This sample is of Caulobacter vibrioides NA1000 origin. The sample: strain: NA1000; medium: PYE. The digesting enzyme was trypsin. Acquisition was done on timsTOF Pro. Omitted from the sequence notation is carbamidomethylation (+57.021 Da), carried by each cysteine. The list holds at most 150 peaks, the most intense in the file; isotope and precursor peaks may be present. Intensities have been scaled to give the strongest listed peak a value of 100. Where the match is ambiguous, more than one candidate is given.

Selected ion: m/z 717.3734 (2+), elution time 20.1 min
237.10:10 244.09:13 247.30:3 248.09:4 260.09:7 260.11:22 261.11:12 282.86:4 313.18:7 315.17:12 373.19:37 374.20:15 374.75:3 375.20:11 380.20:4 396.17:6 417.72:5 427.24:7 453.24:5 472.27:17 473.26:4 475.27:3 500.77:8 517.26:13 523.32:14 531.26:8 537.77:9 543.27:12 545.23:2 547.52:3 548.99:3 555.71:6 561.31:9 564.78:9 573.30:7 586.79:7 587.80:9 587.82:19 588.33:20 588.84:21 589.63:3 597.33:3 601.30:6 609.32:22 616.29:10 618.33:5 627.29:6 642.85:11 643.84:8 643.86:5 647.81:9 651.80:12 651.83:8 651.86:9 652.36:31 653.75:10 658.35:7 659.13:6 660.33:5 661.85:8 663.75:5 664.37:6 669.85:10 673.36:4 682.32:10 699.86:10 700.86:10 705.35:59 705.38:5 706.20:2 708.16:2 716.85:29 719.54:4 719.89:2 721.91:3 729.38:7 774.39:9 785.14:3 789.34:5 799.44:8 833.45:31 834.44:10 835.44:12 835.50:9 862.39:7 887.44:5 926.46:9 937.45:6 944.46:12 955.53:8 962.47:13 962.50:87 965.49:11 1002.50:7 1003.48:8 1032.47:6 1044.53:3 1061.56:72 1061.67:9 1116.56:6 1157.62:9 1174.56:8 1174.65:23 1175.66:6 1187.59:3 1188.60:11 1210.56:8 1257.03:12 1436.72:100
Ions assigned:
561.31: y5
618.33: y6 +G
705.35: y7 +S
833.45: y8 +K
962.50: y9 +E
1061.56: y10 +V
1174.65: y11 +I
587.82: y11^2
651.86: y12^2 +Q
260.11: b2 +MQ
373.19: b3 +I
472.27: b4 +V
601.30: b5 +E
729.38: b6 +K
1002.50: b9 +SGE
1044.53: y10-17
1157.62: y11-17
642.85: y12-18^2
1175.66: y11 iso1
Peptide call: MQIVEKSGEGLSR (99%)
Share of listed intensity explained: 34% | From protein: Trigger factor (tig, B8GX17) | Residues: 1-13 | Neutral mass: 1432.732 Da | Order not fixed by the main ion series: G10-R13